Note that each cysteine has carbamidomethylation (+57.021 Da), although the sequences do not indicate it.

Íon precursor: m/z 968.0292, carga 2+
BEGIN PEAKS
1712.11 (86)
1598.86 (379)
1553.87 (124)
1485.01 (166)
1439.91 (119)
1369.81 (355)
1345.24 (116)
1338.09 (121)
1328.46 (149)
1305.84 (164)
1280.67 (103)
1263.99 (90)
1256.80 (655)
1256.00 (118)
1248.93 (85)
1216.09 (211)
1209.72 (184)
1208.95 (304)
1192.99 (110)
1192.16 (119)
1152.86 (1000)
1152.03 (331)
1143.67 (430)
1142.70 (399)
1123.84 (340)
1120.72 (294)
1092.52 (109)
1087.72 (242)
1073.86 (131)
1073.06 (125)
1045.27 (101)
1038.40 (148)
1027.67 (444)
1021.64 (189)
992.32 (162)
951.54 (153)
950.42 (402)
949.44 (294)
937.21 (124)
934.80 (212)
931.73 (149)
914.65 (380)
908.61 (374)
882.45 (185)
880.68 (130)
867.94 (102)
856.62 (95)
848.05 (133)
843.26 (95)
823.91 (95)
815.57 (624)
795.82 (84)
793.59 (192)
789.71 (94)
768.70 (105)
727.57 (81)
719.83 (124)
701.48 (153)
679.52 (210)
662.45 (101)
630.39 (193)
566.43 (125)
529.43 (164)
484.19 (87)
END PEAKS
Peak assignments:
529.43	y(4)
630.39	y(5)
701.48	y(6)
815.57	y(7)
914.65	y(8)
1027.67	y(9)
1142.70	y(10)
1256.80	y(11)
1369.81	y(12)
1485.01	y(13)
1598.86	y(14)
1712.11	y(15)
856.62	y(15)^2
566.43	b(5)
679.52	b(6)
793.59	b(7)
908.61	b(8)
1021.64	b(9)
1120.72	b(10)
1305.84	b(12)
1553.87	b(14)
662.45	b(6)-17
Ranking:
- SK[Label:13C(6)15N(2)]INDINDLVNATFQVK[Label:13C(6)15N(2)] - 99%
Modifications: a heavy SILAC label on K2 and a heavy SILAC label on K17
Chemical formula: C72[13C]12H139N19[15N]4O28
Calculated mass: 1934.0444 Da
Error: -0.3 ppm
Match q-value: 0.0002
From protein: HTH-type transcriptional regulator SarR (sarR, Q7A2M3)
Organism: Staphylococcus aureus
Order not shown by the fragments: S1-K2, Q15-K17

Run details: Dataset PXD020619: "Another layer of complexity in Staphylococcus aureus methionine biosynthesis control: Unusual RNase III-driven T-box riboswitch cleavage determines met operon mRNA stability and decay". Species: Staphylococcus aureus subsp. aureus str. Newman. The sample: strain: Newman; material: cells; medium: chemically defined medium without methionine; treatment: methionine addition after methionine deprivation; dose: 10 mM methionine. Proteolysis was carried out with trypsin. Expect fragment mass errors of up to 0.5 m/z.